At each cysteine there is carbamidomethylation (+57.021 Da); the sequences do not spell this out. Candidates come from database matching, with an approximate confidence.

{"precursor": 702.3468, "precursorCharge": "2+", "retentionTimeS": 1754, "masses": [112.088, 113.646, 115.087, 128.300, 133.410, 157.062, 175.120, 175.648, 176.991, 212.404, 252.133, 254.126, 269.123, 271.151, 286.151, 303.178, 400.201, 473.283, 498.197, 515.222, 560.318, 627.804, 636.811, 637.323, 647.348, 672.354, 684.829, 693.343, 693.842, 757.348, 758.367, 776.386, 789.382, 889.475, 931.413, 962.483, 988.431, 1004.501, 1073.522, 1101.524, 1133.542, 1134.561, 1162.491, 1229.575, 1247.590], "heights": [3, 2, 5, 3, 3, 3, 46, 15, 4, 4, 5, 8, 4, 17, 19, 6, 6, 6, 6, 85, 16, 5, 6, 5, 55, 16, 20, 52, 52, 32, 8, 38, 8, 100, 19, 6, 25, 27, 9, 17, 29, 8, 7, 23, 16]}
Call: GGREDLESSGLQR
Assignment confidence: 0.99
Precursor error: -0.7 ppm
Share of listed intensity explained: 82%
Backbone bonds with an ion: 10 of 12
Source protein: Jupiter microtubule associated homolog 1 (JPT1, Q9UK76)
Position in protein: 72-84
Taxon: Homo sapiens
Neutral mass: 1402.679 Da
Order not shown by the fragments: G1-R3
Peak assignments:
  112.09 Imm-R-NH3
  175.12 y1
  254.13 b3-NH3
  271.15 b3
  286.15 y2-NH3
  303.18 y2
  473.28 y4
  498.20 b5-NH3
  515.22 b5
  560.32 y5
  636.81 y11-NH3(2+)
  647.35 y6
  693.34 parent-H2O(2+)
  693.84 parent-NH3(2+)
  757.35 b7
  776.39 y7
  889.48 y8
  931.41 b9
  988.43 b10
  1004.50 y9
  1073.52 a11
  1101.52 b11
  1133.54 y10
  1229.58 b12

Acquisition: Derived from Homo sapiens. Dissociation method: HCD.